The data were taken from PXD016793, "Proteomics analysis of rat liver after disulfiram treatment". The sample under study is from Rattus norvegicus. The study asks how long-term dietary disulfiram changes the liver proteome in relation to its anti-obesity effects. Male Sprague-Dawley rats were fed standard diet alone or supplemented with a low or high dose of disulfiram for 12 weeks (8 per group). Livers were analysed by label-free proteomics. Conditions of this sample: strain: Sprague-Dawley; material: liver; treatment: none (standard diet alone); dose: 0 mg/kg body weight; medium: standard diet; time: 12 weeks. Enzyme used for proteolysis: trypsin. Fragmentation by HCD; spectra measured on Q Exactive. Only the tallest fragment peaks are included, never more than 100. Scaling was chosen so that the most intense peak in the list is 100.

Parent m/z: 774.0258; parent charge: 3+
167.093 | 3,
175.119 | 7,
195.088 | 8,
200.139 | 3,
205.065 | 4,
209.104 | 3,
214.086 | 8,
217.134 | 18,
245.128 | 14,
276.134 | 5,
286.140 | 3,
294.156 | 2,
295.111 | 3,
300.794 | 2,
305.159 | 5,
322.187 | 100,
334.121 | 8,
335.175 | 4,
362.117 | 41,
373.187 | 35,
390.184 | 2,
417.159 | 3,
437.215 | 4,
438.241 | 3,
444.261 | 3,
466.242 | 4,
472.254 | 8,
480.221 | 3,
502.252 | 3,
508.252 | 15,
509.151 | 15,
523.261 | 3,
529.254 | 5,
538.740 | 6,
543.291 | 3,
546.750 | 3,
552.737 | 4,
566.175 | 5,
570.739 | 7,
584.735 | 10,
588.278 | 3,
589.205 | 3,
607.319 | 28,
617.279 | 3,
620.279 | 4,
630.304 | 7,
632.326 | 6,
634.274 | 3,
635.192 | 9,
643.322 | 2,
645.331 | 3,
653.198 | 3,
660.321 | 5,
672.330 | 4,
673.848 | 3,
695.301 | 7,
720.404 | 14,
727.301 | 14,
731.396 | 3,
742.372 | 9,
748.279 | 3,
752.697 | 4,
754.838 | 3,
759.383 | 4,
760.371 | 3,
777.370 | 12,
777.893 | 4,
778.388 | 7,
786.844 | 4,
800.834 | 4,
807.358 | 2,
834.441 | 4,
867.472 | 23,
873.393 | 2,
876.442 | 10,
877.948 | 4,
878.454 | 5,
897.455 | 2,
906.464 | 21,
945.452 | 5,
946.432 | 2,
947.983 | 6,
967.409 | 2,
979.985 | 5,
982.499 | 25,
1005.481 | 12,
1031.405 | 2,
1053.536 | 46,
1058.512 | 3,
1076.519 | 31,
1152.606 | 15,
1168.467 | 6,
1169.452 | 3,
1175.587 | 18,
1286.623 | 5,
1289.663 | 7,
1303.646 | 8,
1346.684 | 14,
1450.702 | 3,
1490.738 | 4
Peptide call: C[Pyro-carbamidomethyl]AFM[Oxidation]GSLAHGHVADFLVADFR
Probability correct: 70%
Peak identities: 175.12 = y1, 322.19 = y2, 437.22 = y3, 508.25 = y4, 607.32 = y5, 720.40 = y6, 867.47 = y7, 982.50 = y8, 1053.54 = y9, 1152.61 = y10, 1289.66 = y11, 645.33 = y11++, 1346.68 = y12, 673.85 = y12++, 742.37 = y13++, 777.89 = y14++, 834.44 = y15++, 877.95 = y16++, 906.46 = y17++, 979.99 = y18++, 362.12 = b3, 509.15 = b4, 566.18 = b5, 653.20 = b6, 1031.41 = b10, 1168.47 = b11, 584.74 = b11++, 634.27 = b12++, 727.30 = b14++, 800.83 = b15++, 305.16 = y2-NH3, 897.46 = y17-H2O++, 947.98 = y18-CH4SO++, 589.21 = b6-CH4SO, 635.19 = b6-H2O, 748.28 = b7-H2O, 967.41 = b10-CH4SO, 334.12 = a3, 752.70 = precursor-CH4SO+++, 167.09 = int HG-CO, 195.09 = int HG, 205.07 = int M[Oxidation]G, 209.10 = int AH, 286.14 = int VAD, 294.16 = int GHV, 295.11 = int FM[Oxidation], 778.39 = y14++ 13C, 878.45 = y16++ 13C